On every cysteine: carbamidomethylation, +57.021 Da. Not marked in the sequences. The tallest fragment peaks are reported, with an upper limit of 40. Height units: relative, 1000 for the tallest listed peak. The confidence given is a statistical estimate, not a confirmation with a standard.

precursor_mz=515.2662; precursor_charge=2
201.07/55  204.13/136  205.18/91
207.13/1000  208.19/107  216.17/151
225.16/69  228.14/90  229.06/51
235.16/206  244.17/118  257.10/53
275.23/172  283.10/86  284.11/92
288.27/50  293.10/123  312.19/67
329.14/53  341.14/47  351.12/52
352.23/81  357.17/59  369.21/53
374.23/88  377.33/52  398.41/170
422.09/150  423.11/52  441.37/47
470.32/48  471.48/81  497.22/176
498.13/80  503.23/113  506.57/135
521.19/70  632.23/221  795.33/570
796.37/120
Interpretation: SFYEEVKK (confident, 99%)
Theoretical neutral mass: 1028.5179 Da; Intensity explained: 53%; Bonds covered: 5 of 7; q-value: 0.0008; From protein: Protein DegV (degV, P32436); Taxon: Bacillus subtilis; Residues the ladder does not order: S1-F2
Ion assignments:
275.23	y(2)
374.23	y(3)
503.23	y(4)
632.23	y(5)
795.33	y(6)
235.16	b(2)
257.10	y(2)-H2O
357.17	y(3)-NH3
207.13	a(2)
398.41	y(6)^2+ or b(3)
796.37	y(6) iso1

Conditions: Species of origin: Bacillus subtilis subsp. subtilis NCIB 3610 = ATCC 6051 = DSM 10. Recorded for this sample: strain: NCIB 3610; material: pellicle biofilm cells; time: 32 h. The digestion used trypsin. These are HCD spectra. MS2 resolution: low (0.5 m/z tolerance).